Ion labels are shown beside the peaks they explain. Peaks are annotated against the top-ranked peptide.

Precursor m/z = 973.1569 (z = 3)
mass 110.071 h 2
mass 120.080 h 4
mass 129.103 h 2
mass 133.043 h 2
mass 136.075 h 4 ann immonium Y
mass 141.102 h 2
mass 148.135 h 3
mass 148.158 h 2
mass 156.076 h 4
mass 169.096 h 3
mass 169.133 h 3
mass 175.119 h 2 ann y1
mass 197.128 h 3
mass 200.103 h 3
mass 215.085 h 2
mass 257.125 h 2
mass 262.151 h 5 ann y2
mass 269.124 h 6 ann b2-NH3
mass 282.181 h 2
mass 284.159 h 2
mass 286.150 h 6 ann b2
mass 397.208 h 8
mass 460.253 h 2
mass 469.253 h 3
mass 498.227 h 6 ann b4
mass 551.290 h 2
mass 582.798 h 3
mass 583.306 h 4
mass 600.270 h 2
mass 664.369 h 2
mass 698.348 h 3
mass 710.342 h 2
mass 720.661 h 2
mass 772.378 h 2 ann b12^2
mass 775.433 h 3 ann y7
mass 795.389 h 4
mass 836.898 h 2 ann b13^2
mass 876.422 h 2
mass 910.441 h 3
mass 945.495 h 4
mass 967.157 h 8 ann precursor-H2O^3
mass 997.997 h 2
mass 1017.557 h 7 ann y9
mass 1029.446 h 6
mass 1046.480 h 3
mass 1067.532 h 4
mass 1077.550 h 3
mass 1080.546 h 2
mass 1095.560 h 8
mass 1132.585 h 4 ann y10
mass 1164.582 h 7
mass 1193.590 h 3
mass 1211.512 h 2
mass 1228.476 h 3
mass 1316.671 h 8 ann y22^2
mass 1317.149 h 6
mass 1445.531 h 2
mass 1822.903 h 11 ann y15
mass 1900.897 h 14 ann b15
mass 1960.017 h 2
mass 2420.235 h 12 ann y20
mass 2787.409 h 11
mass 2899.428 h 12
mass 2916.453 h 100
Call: ERPDLQLQDRYEEIDLETGILESR
Assignment confidence: 90%
Other possibilities: none
Chemical formula: C124H201N35O46
Monoisotopic mass: 2916.4465 Da
Bonds covered: 10 of 23
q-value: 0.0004
Stretches of unproven order: E1-R2, P3-D4, L5-D9, R10-E12, L16-E17, T18-E22

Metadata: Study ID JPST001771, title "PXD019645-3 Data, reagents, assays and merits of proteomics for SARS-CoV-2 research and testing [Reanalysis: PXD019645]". Experimental condition: material: cells. Proteins were cut into peptides with trypsin. The data come from Orbitrap Fusion Lumos.